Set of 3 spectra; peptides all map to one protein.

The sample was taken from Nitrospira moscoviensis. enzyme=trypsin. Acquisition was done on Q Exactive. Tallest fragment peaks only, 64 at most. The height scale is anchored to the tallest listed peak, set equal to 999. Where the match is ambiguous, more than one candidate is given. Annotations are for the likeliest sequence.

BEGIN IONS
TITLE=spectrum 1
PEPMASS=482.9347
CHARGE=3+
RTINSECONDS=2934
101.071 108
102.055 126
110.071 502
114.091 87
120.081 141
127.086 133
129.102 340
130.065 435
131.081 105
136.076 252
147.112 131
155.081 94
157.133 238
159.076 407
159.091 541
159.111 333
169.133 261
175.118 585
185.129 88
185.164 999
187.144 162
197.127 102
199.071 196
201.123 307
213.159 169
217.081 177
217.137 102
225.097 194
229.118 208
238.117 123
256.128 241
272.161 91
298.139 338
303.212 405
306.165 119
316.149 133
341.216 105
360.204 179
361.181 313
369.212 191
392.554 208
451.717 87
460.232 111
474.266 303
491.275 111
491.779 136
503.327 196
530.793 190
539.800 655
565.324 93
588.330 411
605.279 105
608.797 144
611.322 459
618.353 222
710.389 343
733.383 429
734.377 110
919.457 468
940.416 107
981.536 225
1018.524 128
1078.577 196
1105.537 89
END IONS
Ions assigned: 102.06: imm E, 110.07: imm H, 131.08: a2, 159.08: b2, 175.12: y1, 238.12: int(PGT-18), 256.13: int(PGT), 272.16: b3, 306.17: y5^2+, 341.22: a4, 361.18: y3, 369.21: b4, 392.55: y11^3+, 474.27: y4, 491.28: y9^2+, 491.78: y9^2+ 13C, 530.79: y10-18^2+, 539.80: y10^2+, 588.33: y11^2+, 611.32: y5, 710.39: y6, 981.54: y9
Matches:
* TGLPPGTLVHIGER, 90%
Looks chimeric with: IVESVWDDSLRK, charge 3, m/z 482.92; its peaks: 147.11: y1, 213.16: b2, 303.21: y2, 503.33: y4, 618.35: y5, 733.38: y6, 919.46: y7, 1018.52: y8

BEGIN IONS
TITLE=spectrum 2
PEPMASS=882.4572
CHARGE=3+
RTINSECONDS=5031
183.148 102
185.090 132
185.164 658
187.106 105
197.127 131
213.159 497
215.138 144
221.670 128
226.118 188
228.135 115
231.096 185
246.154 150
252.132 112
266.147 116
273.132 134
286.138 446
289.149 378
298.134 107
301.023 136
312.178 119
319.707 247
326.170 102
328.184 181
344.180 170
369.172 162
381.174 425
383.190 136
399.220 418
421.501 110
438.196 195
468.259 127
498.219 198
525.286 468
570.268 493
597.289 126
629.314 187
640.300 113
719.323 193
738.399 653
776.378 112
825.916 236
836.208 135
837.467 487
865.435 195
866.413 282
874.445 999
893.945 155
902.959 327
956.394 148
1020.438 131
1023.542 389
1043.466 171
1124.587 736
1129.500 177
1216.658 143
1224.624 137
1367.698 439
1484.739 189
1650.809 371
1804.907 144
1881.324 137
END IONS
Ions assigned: 185.16: a2, 187.11: int(SV), 213.16: b2, 231.10: int(TE), 252.13: int(GPP), 266.15: int(PPA), 286.14: int(VAD), 312.18: y2, 326.17: int(TEL-18), 344.18: int(TEL), 381.17: int(PPAD), 399.22: b4, 438.20: int(PPADG), 468.26: y4, 525.29: y5, 738.40: y7, 825.92: y16^2+, 837.47: y8, 865.44: y17-18^2+, 874.45: y17^2+, 893.95: y18-18^2+, 902.96: y18^2+, 1023.54: y9, 1124.59: y10, 1367.70: y13, 1650.81: y16, 1804.91: y18
Matches:
* LVADVTELGPPADGSVTWVNVGGVHR, 99%

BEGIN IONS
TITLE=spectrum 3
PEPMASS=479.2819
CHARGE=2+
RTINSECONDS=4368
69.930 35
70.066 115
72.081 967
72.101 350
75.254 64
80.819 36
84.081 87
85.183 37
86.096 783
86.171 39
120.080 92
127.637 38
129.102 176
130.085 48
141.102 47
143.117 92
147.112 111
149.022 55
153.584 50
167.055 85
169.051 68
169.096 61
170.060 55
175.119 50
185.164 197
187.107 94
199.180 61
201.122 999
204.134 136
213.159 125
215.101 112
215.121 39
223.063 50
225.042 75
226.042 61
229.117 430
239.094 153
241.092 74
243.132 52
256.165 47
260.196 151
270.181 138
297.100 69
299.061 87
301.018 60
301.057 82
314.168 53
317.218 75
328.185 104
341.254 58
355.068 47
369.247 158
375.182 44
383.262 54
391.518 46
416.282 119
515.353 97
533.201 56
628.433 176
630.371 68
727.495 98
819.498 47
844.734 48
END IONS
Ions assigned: 72.08: imm V, 84.08: imm K-17, 86.10: imm L/I, 129.10: y1-18, 130.09: y1-17, 147.11: y1, 187.11: a2, 204.13: y2, 215.10: b2, 314.17: int(LEA), 317.22: y3, 328.19: b3, 630.37: y6
Matches:
* VDLLEALGK, 98%

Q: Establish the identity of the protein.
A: Magnesium transport protein CorA (corA, A0A0K2GKM9).

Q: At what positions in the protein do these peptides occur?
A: TGLPPGTLVHIGER (11-24), LVADVTELGPPADGSVTWVNVGGVHR (45-70), VDLLEALGK (71-79).

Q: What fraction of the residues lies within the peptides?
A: Coverage by residue: 49 of 351 (14%).